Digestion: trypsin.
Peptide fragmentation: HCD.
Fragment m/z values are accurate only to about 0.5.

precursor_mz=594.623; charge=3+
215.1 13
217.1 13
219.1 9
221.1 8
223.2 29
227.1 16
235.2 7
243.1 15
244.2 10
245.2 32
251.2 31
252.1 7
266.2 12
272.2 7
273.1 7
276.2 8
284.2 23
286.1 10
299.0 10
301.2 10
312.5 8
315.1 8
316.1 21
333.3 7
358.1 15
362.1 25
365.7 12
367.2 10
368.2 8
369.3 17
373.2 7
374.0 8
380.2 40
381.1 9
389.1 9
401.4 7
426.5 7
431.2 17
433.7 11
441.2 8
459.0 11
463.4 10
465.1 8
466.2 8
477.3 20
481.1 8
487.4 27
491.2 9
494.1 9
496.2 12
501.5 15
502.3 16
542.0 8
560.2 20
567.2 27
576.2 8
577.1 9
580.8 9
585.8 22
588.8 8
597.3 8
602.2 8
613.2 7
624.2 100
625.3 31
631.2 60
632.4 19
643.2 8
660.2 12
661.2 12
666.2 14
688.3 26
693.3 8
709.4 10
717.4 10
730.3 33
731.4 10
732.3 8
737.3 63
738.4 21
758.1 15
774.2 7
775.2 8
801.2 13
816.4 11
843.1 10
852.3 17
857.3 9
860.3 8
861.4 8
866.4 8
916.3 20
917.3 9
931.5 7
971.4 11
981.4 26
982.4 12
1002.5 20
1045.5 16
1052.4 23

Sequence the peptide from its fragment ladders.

A neutral mass of 1780.847 Da follows from the precursor at m/z 594.623 with charge 3+.

Starting from water plus a proton (19.018), the y series reads from the C-terminus:
y2 284.2: +265.2 = possibly H + K/Q (order not shown)
y3 431.2: +147.0 = perhaps F, or M(+15.99)
y4 560.2: +129.0 = E
y5 631.2: +71.0 = A
y6 730.3: +99.1 = V
y7 801.2: +70.9 = A
y8 916.3: +115.1 = D
y9 1045.5: +129.2 = E
Step from the final y ion to the whole peptide (MH+): 736.4 = a gap that this step does not resolve

Reading from the N-terminal end, the b series starts at a proton (1.007):
b2 251.2: +250.2 = possibly H + L/I, or S + Y (order not shown)
b3 380.2: +129.0 = E
b5 624.2: +244.0 = possibly D + E, or F + P, or L/I + M, or M(+15.99) + P (order not shown)
b6 737.3: +113.1 = L/I
b7 866.4: +129.1 = E
b8 981.4: +115.0 = D
b9 1052.4: +71.0 = A

Result: (250.2 Da)E(244.0 Da)LEDAVAE(147.0 Da)(265.2 Da), incomplete where a mass is shown. Any L could be I.

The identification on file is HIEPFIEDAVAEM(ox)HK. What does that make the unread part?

250.2: HI, 250.143 by calculation
244.0: PF, 244.121 by calculation
147.0: M(ox), 147.035 by calculation
265.2: HK, 265.154 by calculation
Peptide mass: 1780.845 Da (calculated).

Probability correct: 99%
Fragment assignments: 284.2 y2, 431.2 y3, 560.2 y4, 631.2 y5, 730.3 y6, 801.2 y7, 401.4 y7^2, 916.3 y8, 1045.5 y9, 251.2 b2, 380.2 b3, 624.2 b5, 737.3 b6, 369.3 b6^2, 866.4 b7, 433.7 b7^2, 981.4 b8, 491.2 b8^2, 1052.4 b9, 576.2 b10^2, 613.2 y5-H2O, 362.1 b3-H2O, 588.8 prec-H2O^3, 381.1 b3 isotope, 625.3 b5 isotope, 632.4 y5 isotope, 731.4 y6 isotope, 738.4 b6 isotope, 917.3 y8 isotope, 982.4 b8 isotope